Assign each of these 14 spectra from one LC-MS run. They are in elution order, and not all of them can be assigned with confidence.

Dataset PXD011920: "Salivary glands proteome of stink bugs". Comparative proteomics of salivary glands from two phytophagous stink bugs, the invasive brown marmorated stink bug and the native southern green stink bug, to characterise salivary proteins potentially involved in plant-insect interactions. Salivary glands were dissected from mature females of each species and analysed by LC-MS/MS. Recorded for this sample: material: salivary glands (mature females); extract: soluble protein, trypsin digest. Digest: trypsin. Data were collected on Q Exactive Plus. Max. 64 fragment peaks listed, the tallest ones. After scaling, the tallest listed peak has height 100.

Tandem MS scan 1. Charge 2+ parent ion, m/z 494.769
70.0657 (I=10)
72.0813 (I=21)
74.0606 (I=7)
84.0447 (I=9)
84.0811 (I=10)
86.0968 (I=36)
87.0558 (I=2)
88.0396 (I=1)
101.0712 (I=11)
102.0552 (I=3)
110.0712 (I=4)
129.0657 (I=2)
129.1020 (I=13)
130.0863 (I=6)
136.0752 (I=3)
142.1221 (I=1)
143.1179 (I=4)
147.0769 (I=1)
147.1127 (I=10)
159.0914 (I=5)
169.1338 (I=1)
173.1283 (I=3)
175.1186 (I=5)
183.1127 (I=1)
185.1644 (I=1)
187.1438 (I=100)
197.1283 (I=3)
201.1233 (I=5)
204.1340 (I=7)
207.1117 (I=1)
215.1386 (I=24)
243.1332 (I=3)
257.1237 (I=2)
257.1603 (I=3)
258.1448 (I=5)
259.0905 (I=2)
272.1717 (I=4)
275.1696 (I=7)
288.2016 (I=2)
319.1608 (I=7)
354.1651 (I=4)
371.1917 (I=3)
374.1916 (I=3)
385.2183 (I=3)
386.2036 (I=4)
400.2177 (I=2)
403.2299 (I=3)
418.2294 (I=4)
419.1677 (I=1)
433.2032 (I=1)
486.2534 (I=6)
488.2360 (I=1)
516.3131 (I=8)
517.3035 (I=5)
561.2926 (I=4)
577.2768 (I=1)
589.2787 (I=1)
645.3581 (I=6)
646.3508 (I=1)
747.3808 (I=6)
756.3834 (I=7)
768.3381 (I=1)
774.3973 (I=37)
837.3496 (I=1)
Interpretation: TIEELQQK
Assignment confidence: 95%
Close rivals: -
Bond coverage: 6 of 7
Peak annotations: a1 = 74.0606, imm(E-H2O) = 84.0447, imm(K-NH3) = 84.0811, imm(L/I) = 86.0968, imm(Q) = 101.0712, imm(E) = 102.0552, y1-H2O = 129.1020, y1-NH3 = 130.0863, y1 = 147.1127, a2 = 187.1438, b2-H2O = 197.1283, b2 = 215.1386, internal-IE = 243.1332, internal-QQ = 257.1237, y2-H2O = 257.1603, y2-NH3 = 258.1448, internal-EE = 259.0905, y2 = 275.1696, internal-ELQ = 371.1917, y3-H2O = 385.2183, y3-NH3 = 386.2036, y3 = 403.2299, parent-NH3²⁺ = 486.2534, y4 = 516.3131, y5 = 645.3581, y6-H2O = 756.3834, y6 = 774.3973

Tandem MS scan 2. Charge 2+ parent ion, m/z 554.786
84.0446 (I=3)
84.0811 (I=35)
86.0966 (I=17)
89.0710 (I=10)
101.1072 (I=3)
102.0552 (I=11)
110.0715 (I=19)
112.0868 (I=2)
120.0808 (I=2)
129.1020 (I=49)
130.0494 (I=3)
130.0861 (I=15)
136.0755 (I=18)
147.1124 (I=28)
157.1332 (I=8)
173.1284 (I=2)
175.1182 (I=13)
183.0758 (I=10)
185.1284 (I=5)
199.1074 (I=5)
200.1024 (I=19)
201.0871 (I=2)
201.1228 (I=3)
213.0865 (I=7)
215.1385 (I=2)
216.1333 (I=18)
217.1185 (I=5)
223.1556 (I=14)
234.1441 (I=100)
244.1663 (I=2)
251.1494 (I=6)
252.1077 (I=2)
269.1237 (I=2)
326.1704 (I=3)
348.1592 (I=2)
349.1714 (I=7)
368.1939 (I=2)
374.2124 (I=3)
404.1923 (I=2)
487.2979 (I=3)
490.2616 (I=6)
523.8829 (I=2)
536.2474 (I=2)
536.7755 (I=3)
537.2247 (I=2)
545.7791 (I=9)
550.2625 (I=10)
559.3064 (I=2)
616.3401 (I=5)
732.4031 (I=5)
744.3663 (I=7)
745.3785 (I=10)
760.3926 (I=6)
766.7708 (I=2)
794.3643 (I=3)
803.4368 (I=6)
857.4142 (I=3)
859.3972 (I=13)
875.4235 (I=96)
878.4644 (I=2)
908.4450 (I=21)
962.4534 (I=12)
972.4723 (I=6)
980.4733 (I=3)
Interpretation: (ac)-STYRPIDSK
Assignment confidence: 85%
Close rivals: -
Bond coverage: 6 of 8
Peak annotations: imm(K-NH3) = 84.0811, imm(L/I) = 86.0966, imm(K) = 101.1072, a1 = 102.0552, imm(R-NH3) = 112.0868, y1-H2O = 129.1020, b1 = 130.0494, y1-NH3 = 130.0861, imm(Y) = 136.0755, y1 = 147.1124, b2-H2O = 213.0865, y2-H2O = 216.1333, y2-NH3 = 217.1185, y2 = 234.1441, internal-PID = 326.1704, y3 = 349.1714, y8²⁺ = 490.2616, parent-H2O²⁺ = 545.7791, b4 = 550.2625, y5 = 559.3064, a6 = 732.4031, b6 = 760.3926, b7-H2O = 857.4142, b7 = 875.4235, y7 = 878.4644, b8 = 962.4534
Another precursor seems to contribute: AQYEEIAQR, charge 2, m/z 554.27; its peaks: y1 = 175.1182, b2 = 200.1024, y3 = 374.2124, y4 = 487.2979, y5 = 616.3401, y6 = 745.3785, y7 = 908.4450

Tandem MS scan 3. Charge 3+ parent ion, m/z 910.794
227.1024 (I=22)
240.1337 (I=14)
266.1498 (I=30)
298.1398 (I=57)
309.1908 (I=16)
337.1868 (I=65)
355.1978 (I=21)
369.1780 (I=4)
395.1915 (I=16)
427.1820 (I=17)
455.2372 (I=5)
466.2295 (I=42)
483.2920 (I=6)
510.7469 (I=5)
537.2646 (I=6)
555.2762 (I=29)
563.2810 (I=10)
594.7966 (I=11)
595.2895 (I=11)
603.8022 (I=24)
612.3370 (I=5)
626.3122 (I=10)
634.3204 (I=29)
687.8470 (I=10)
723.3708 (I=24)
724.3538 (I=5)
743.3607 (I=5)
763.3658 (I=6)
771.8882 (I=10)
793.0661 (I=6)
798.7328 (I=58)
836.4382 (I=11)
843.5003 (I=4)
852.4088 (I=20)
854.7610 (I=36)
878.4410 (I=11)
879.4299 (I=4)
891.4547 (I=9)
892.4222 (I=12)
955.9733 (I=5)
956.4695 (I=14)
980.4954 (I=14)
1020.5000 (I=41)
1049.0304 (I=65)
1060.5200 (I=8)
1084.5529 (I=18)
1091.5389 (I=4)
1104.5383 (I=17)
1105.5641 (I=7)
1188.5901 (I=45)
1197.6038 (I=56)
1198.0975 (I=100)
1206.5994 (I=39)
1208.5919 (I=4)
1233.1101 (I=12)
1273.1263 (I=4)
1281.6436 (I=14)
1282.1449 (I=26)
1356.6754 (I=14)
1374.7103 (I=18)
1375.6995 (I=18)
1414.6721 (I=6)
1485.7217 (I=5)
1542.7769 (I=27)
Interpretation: no confident match

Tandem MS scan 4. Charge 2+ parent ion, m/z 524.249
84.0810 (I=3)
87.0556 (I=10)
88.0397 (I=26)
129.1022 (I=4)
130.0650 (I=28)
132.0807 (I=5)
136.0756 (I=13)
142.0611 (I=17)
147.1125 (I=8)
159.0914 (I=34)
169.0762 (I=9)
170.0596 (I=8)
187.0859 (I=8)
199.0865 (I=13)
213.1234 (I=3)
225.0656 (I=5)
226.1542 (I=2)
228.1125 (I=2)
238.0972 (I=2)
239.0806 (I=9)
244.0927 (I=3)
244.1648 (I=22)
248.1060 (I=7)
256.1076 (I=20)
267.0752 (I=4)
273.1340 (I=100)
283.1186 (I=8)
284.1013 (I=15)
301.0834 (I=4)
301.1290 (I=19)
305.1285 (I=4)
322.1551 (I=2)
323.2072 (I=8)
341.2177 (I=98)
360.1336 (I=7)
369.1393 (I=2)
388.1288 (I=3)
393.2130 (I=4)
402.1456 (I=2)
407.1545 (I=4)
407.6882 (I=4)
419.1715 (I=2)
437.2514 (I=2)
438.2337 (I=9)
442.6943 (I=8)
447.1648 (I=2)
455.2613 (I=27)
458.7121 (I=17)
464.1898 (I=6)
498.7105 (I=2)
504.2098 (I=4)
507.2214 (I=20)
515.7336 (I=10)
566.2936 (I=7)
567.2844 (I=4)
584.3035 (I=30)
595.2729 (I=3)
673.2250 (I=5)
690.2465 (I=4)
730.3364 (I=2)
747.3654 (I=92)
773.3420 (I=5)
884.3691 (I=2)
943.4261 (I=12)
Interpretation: WNYENPPK
Assignment confidence: 75%
Close rivals: -
Peak annotations: imm(K-NH3) = 84.0810, imm(N) = 87.0556, y1-H2O = 129.1022, imm(Y) = 136.0756, y1 = 147.1125, imm(W) = 159.0914, y2-H2O = 226.1542, internal-EN = 244.0927, y2 = 244.1648, a2 = 273.1340, b2-H2O = 283.1186, b2-NH3 = 284.1013, b2 = 301.1290, y3-H2O = 323.2072, y3 = 341.2177, internal-NYE = 407.1545, y4-H2O = 437.2514, y4-NH3 = 438.2337, b3-NH3 = 447.1648, y4 = 455.2613, b3 = 464.1898, internal-YENP = 504.2098, parent-NH3²⁺ = 515.7336, y5-H2O = 566.2936, y5 = 584.3035, b5-NH3 = 690.2465, y6-NH3 = 730.3364, y6 = 747.3654

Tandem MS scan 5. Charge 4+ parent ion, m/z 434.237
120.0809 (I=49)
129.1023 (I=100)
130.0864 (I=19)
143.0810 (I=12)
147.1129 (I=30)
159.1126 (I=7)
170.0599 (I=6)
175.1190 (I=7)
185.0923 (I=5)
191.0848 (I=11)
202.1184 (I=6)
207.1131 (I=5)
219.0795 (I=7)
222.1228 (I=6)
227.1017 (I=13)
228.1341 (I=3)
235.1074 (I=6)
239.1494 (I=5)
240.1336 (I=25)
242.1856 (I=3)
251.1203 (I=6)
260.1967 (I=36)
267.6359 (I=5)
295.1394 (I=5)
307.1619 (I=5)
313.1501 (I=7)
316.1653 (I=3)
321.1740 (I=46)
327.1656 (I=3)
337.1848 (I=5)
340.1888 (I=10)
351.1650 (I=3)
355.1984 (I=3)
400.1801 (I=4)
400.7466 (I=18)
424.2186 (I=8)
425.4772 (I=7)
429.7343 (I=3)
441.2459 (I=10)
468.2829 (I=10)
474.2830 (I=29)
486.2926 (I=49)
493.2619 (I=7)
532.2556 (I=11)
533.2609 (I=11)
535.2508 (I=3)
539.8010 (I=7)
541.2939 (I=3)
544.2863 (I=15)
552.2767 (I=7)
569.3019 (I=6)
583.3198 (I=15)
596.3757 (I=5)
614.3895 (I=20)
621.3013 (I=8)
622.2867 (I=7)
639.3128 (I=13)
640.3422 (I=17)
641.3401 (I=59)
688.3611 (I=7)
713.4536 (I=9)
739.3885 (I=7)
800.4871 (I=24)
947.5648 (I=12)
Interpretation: no peptide assigned

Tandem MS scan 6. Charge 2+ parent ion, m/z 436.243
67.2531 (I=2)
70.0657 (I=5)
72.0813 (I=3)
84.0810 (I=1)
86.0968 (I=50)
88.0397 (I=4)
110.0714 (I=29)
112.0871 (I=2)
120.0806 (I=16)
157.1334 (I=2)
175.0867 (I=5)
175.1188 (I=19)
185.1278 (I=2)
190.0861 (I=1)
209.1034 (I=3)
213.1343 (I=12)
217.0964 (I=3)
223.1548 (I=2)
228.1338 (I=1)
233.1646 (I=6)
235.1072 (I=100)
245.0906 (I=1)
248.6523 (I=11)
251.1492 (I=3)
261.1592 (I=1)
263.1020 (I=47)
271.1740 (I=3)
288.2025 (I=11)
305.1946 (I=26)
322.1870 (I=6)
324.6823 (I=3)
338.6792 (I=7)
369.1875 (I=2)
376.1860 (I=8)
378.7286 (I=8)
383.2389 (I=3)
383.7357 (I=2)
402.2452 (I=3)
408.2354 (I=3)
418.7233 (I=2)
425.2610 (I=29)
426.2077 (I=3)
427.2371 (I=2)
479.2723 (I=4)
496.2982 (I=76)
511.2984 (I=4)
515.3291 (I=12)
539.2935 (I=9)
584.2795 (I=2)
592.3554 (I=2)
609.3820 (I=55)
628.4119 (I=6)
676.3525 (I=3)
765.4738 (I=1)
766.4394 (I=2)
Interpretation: DFLAHIR
Assignment confidence: 85%
Close rivals: -
Bond coverage: 6 of 6
Peak annotations: imm(L/I) = 86.0968, a1 = 88.0397, imm(H) = 110.0714, imm(R-NH3) = 112.0871, imm(F) = 120.0806, internal-LA-CO = 157.1334, y1 = 175.1188, internal-LA = 185.1278, internal-AH = 209.1034, internal-HI-CO = 223.1548, internal-FL-CO = 233.1646, a2 = 235.1072, b2-H2O = 245.0906, y4²⁺ = 248.6523, internal-HI = 251.1492, internal-FL = 261.1592, b2 = 263.1020, y2-NH3 = 271.1740, y2 = 288.2025, y5²⁺ = 305.1946, internal-LAH = 322.1870, b3 = 376.1860, y6²⁺ = 378.7286, y3-NH3 = 408.2354, y3 = 425.2610, parent-H2O²⁺ = 427.2371, y4-NH3 = 479.2723, y4 = 496.2982, b5 = 584.2795, y5-NH3 = 592.3554, y5 = 609.3820
Another precursor seems to contribute: RPDGIHIINLR, charge 3, m/z 435.26; its peaks: b3 = 369.1875, y3 = 402.2452, b4 = 426.2077, y4 = 515.3291, b5 = 539.2935, y5 = 628.4119, b6 = 676.3525, y6 = 765.4738

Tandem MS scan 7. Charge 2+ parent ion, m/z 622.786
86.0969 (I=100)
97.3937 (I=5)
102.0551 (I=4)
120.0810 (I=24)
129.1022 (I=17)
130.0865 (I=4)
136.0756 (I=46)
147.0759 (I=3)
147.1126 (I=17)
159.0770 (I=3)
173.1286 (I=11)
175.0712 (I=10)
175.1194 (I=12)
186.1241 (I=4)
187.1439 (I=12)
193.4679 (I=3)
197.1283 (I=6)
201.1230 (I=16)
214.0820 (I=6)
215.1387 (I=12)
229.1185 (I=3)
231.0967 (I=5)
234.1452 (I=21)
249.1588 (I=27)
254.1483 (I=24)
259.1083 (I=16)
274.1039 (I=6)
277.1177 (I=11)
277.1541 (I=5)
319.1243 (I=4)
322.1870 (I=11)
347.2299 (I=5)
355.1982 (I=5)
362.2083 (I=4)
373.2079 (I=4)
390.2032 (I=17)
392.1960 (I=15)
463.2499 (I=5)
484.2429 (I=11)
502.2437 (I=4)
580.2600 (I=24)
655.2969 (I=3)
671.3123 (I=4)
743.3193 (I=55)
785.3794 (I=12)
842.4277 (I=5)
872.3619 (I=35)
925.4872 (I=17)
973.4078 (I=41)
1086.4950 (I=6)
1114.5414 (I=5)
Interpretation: ASLTEYGMNMK
Assignment confidence: 99%
Close rivals: -
Bond coverage: 7 of 10
Peak annotations: imm(L/I) = 86.0969, imm(E) = 102.0551, y1-H2O = 129.1022, y1-NH3 = 130.0865, imm(Y) = 136.0756, y1 = 147.1126, b2 = 159.0770, internal-SL-CO = 173.1286, internal-LT-CO = 187.1439, internal-LT-H2O = 197.1283, internal-SL = 201.1230, internal-LT = 215.1387, internal-TE = 231.0967, b3-H2O = 254.1483, b4-H2O = 355.1982, b4 = 373.2079, y3 = 392.1960, b5-H2O = 484.2429, b5 = 502.2437, y5 = 580.2600, y6 = 743.3193, y7 = 872.3619, y8 = 973.4078, y9 = 1086.4950

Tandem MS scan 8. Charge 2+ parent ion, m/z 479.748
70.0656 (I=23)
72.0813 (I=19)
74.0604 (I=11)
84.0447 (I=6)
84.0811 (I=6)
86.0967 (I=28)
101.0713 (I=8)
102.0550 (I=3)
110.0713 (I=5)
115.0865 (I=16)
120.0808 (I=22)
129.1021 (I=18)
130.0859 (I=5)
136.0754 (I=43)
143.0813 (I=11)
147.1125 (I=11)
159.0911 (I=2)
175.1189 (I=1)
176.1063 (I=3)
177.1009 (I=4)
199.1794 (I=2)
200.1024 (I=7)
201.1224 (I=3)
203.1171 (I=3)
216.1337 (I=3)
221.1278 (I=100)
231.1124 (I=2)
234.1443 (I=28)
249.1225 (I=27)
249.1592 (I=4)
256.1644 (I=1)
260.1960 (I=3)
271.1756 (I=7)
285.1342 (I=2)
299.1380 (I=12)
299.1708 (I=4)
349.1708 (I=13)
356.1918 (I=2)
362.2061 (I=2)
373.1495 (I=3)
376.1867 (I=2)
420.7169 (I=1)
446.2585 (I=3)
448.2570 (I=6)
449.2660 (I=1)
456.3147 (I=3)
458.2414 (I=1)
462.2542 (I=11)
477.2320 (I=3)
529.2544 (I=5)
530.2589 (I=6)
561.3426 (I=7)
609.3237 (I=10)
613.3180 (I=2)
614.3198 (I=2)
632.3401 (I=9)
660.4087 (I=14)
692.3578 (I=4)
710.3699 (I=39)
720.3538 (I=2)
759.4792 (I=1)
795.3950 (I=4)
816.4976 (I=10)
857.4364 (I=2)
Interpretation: TFLDFTSK
Assignment confidence: 90%
Close rivals: -
Bond coverage: 6 of 7
Peak annotations: a1 = 74.0604, imm(K-NH3) = 84.0811, imm(L/I) = 86.0967, imm(F) = 120.0808, y1-H2O = 129.1021, y1-NH3 = 130.0859, y1 = 147.1125, y2-H2O = 216.1337, a2 = 221.1278, b2-H2O = 231.1124, y2 = 234.1443, b2 = 249.1225, b3 = 362.2061, internal-FLD = 376.1867, b4 = 477.2320, y6-H2O = 692.3578, y6 = 710.3699, y7 = 857.4364

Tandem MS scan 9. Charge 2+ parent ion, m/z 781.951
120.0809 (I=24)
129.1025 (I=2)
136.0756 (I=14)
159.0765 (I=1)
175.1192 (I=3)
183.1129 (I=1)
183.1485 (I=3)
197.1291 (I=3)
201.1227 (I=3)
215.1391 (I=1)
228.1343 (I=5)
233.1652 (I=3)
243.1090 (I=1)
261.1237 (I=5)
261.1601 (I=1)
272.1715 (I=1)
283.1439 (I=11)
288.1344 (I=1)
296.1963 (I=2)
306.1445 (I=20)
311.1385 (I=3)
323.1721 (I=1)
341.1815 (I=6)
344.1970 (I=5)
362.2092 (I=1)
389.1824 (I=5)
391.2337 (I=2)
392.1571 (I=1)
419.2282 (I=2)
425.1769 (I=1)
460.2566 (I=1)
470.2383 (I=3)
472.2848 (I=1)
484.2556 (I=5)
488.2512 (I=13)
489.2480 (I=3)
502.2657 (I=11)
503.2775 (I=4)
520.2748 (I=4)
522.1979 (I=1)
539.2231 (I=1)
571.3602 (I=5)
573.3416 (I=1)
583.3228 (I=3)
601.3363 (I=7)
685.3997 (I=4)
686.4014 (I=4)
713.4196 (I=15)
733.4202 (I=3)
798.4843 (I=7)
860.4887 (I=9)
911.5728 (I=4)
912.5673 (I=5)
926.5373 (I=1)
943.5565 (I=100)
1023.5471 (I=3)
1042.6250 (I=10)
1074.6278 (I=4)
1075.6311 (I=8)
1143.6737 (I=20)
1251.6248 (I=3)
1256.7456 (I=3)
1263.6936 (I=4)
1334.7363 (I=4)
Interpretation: unidentified

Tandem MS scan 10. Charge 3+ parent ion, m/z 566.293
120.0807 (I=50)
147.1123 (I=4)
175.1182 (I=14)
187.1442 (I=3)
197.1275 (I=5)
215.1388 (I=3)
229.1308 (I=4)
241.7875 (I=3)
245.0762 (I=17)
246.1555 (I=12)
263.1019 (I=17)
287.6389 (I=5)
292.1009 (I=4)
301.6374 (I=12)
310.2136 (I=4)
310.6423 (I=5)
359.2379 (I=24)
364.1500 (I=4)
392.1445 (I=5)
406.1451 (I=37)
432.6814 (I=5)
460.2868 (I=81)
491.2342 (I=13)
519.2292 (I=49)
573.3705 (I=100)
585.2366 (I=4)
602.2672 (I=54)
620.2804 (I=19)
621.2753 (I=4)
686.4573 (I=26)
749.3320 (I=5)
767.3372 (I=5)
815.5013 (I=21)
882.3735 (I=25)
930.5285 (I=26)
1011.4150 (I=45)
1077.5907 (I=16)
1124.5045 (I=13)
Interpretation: no confident match

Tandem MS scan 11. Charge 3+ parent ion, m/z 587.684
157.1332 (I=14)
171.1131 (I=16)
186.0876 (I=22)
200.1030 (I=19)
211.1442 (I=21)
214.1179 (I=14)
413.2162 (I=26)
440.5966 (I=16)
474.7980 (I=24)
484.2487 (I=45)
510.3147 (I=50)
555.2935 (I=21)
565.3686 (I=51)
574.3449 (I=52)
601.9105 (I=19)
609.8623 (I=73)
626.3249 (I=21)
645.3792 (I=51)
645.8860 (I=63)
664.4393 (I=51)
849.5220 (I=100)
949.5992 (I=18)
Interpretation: unknown

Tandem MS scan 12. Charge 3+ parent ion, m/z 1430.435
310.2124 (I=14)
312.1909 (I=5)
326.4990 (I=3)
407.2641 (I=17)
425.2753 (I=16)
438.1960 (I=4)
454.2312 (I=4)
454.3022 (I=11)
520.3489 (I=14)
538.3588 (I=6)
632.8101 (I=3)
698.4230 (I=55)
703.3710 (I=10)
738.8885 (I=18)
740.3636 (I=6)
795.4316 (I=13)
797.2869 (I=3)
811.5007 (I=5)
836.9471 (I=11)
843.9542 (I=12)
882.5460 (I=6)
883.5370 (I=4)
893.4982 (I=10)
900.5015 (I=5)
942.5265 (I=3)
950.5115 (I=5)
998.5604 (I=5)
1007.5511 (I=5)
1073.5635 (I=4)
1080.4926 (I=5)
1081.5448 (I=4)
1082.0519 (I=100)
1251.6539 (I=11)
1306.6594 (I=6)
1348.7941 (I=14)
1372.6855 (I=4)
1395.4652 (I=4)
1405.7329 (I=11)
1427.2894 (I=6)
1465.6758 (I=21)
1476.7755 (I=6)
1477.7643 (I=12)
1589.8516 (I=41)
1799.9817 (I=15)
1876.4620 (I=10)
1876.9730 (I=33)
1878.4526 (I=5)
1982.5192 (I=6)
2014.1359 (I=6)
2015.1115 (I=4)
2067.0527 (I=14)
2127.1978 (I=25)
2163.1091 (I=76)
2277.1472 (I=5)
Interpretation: no peptide assigned

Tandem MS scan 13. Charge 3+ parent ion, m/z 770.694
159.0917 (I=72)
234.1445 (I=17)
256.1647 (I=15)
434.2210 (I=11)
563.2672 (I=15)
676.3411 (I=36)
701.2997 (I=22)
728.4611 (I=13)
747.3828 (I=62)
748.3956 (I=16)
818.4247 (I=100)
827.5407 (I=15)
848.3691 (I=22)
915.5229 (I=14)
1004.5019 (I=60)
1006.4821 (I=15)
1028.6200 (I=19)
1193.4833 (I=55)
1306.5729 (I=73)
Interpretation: no peptide assigned

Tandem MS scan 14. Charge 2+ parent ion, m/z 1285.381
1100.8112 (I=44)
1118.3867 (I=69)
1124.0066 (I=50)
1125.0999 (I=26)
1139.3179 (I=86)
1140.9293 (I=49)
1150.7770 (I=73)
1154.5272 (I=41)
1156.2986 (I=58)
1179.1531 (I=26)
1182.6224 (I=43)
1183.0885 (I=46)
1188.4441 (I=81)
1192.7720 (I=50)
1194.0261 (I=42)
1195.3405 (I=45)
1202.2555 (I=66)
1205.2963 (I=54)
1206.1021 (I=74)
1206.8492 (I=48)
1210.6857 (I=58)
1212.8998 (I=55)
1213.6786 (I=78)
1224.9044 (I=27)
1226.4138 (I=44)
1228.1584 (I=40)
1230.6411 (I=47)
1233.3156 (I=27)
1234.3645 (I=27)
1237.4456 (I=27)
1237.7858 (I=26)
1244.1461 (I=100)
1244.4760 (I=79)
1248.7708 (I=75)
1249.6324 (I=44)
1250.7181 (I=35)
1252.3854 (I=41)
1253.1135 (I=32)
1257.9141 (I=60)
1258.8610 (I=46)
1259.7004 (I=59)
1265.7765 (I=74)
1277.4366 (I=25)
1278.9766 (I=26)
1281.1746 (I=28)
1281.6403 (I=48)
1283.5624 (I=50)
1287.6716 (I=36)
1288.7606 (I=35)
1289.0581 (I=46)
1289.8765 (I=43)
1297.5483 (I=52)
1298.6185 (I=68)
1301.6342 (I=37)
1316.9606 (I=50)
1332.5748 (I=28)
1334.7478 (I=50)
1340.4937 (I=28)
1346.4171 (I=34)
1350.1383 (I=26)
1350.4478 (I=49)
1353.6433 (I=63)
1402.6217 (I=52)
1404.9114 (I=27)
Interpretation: no peptide assigned